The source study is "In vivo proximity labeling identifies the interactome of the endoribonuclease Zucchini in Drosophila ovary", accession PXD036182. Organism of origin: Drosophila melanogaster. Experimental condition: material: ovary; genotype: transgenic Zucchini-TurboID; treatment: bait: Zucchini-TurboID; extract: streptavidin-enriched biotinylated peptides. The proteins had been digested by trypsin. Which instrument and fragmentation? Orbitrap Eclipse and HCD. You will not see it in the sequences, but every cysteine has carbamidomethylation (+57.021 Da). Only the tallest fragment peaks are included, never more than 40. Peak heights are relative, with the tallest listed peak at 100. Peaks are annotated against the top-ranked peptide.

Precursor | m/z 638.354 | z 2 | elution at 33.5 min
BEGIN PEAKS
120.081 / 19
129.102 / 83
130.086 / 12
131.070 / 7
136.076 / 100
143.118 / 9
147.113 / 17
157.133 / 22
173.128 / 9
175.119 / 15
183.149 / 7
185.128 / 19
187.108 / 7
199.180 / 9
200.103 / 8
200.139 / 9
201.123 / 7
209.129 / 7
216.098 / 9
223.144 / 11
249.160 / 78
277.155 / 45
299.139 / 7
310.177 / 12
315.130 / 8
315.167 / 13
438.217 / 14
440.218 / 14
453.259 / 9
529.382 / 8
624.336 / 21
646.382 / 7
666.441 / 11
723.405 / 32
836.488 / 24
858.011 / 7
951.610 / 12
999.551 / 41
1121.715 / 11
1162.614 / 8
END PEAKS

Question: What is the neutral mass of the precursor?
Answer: The calculation (m/z − 1.00728) × 2 returns 1274.693 Da.

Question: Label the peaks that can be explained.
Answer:
y1 +K	147.113
y2 +Y	310.177
y5 +SQV	624.336
y6 +V	723.405
y7 +I	836.488
y8 +Y	999.551
y9 +Y	1162.614
b2 +IY	277.155
b3 +Y	440.218
y1-H2O	129.102
y1-NH3	130.086
a2	249.160
internal VS	187.108
internal SQ	216.098
internal VSQ	315.167
imm(Y)	136.076

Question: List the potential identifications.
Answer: IYYIVSQVYK
Estimated confidence: 99%

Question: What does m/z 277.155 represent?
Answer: The ion observed at m/z 277.155 is b2. It represents the first 2 residues (IY), charge 1+.

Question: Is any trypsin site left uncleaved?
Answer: None present.

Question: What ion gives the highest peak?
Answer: Peak at m/z 136.076, assigned imm(Y): the immonium ion of tyrosine.